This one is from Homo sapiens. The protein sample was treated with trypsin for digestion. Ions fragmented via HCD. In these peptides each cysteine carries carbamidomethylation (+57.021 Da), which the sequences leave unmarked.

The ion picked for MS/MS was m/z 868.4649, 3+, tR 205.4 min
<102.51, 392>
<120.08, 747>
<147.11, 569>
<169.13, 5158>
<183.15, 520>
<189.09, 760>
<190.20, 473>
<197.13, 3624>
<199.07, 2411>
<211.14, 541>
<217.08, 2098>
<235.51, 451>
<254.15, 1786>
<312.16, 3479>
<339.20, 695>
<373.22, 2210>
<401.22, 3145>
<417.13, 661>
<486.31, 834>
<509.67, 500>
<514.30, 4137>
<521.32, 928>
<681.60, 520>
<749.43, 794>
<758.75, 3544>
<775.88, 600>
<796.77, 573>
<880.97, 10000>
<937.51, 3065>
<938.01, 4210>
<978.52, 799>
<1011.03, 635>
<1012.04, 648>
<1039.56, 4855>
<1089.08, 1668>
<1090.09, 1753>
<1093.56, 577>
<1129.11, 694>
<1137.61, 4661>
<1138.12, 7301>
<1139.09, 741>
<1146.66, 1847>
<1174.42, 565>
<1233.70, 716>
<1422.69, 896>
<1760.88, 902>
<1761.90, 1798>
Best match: DTLPVGFIPIQETVDTQEVAFRK
Confidence in the match: 0.99
Chemical formula: C118H187N29O37 | Share of listed intensity explained: 82% | Source protein: Multivesicular body subunit 12B (MVB12B, Q9H7P6) | Organism: Homo sapiens | Observed mass: 2602.373 Da | Stretches of unproven order: D1-T2, P9-I10, E12-V14, T16-Q17, E18-V19, A20-R22
Peaks accounted for: Imm-F at 120.08, y(1) at 147.11, int(PV-CO) at 169.13, int(LP-CO) at 183.15, a(2) at 189.09, int(PV) at 197.13, b(2)-H2O at 199.07, int(LP) at 211.14, b(2) at 217.08, int(PVG) at 254.15, b(3)-H2O at 312.16, int(PIQ) at 339.20, int(PVGF) at 401.22, int(PVGFI) at 514.30, y(4) at 521.32, y(6) at 749.43, y(13)++ at 775.88, y(15)++ at 880.97, y(16)++ at 937.51, y(16)++ isotope at 938.01, y(8) at 978.52, y(17)++ at 1011.03, y(18)++ at 1039.56, y(19)++ at 1089.08, y(9) at 1093.56, y(20)-NH3++ at 1129.11, y(20)++ at 1137.61, y(20)++ isotope at 1138.12, y(12) at 1422.69, y(15) at 1760.88, y(15) isotope at 1761.90